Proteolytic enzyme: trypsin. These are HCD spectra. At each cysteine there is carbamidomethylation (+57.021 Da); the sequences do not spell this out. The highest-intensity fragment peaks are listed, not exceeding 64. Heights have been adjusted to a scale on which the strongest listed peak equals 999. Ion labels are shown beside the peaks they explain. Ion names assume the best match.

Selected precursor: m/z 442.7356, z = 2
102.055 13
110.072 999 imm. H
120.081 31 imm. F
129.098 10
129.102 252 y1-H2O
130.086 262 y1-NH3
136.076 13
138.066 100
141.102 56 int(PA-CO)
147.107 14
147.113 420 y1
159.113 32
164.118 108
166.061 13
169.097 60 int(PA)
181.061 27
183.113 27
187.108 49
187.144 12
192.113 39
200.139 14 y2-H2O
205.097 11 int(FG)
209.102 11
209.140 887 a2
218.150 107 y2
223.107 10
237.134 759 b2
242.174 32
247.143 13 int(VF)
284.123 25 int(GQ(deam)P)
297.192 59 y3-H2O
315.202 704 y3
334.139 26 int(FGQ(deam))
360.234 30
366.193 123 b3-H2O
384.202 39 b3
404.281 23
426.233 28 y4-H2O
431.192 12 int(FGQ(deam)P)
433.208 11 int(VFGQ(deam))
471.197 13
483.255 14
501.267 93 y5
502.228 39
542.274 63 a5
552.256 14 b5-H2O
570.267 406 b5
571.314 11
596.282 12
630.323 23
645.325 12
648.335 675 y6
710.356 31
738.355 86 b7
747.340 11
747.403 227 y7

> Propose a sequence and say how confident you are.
{"HVFGQ(deam)PAK": "99%"}

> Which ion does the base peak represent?
m/z 110.072 corresponds to imm. H, i.e. the immonium ion of histidine.

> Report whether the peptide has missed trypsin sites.
There are none.

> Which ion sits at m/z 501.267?
m/z 501.267, ion y5, the last 5 residues (GQPAK), charge 1+.